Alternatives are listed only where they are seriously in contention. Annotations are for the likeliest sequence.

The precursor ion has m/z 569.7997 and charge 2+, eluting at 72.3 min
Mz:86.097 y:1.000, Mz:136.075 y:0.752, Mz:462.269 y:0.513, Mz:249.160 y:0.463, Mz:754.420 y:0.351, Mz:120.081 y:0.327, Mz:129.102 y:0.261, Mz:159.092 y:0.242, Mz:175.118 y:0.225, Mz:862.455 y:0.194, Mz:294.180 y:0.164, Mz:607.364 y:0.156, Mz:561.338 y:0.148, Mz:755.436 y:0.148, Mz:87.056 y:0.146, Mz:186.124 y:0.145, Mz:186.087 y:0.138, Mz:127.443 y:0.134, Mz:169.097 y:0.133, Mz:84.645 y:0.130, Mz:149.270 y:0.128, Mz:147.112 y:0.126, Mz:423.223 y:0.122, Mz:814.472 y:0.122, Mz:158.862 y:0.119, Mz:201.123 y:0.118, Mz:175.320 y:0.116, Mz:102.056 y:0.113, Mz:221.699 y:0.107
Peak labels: 86.097 imm. L/I, 120.081 imm. F, 129.102 y1-18, 136.075 imm. Y, 147.112 y1, 159.092 imm. W, 169.097 int PA, 249.160 a2, 294.180 y2, 462.269 y4, 561.338 y5
Top hit: LYWDVPAFK - confident, 99%
PTMs: none
Theoretical neutral mass: 1137.5859 Da
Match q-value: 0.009
Protein's organism: Aspergillus brasiliensis
Observed mass: 1137.585 Da
Stretches of unproven order: L1-D4, P6-A7

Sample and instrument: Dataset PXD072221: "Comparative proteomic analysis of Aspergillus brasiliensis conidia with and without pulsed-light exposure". The material is from Aspergillus brasiliensis CBS 101740. For digestion, trypsin was used. MS/MS acquired on Q Exactive HF.